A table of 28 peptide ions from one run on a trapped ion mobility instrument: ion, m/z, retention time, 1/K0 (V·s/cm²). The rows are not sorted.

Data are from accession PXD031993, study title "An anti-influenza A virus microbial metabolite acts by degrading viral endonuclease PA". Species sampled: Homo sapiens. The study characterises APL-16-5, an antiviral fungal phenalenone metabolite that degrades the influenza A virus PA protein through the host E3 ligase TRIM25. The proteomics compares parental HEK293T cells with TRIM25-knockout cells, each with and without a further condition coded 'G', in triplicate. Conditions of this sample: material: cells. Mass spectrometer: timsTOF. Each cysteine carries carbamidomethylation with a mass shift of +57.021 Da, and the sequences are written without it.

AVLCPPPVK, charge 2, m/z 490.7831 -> 1/K0 0.836, RT 28.0 min
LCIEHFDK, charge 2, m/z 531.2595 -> 1/K0 0.895, RT 23.3 min
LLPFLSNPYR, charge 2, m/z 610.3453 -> 1/K0 0.950, RT 66.7 min
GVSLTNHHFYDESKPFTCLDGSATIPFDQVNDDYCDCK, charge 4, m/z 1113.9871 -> 1/K0 1.013, RT 61.2 min
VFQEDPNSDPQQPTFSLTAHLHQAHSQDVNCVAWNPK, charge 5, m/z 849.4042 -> 1/K0 1.054, RT 49.4 min
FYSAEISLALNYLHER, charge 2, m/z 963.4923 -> 1/K0 1.286, RT 76.9 min
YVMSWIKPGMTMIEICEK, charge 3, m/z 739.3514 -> 1/K0 0.909, RT 72.6 min
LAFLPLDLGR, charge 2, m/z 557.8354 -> 1/K0 0.880, RT 78.8 min
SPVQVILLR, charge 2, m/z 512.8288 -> 1/K0 0.857, RT 54.1 min
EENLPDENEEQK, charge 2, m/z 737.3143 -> 1/K0 0.976, RT 11.8 min
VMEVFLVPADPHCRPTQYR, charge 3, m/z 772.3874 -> 1/K0 0.951, RT 48.8 min
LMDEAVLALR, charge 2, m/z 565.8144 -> 1/K0 0.895, RT 55.4 min
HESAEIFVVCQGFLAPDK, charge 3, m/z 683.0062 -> 1/K0 0.977, RT 62.8 min
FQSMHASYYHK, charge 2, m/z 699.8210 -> 1/K0 0.994, RT 10.9 min
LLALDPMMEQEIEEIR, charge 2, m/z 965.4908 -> 1/K0 1.204, RT 81.0 min
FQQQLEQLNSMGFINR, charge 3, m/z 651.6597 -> 1/K0 0.950, RT 61.1 min
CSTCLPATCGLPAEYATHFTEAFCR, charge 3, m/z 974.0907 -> 1/K0 1.037, RT 71.6 min
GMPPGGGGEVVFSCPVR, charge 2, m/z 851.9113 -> 1/K0 1.071, RT 45.9 min
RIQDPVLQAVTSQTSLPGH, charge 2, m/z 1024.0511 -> 1/K0 1.202, RT 52.6 min
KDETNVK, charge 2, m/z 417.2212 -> 1/K0 0.772, RT 2.6 min
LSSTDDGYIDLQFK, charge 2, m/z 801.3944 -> 1/K0 1.067, RT 55.5 min
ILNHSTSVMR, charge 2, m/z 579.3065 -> 1/K0 0.917, RT 11.9 min
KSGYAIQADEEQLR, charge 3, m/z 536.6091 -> 1/K0 0.844, RT 22.6 min
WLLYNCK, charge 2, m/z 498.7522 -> 1/K0 0.848, RT 45.1 min
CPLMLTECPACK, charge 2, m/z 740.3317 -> 1/K0 1.017, RT 37.2 min
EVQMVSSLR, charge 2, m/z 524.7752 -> 1/K0 0.860, RT 28.2 min
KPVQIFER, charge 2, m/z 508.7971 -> 1/K0 0.872, RT 19.2 min
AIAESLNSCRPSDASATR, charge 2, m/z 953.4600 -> 1/K0 1.152, RT 17.6 min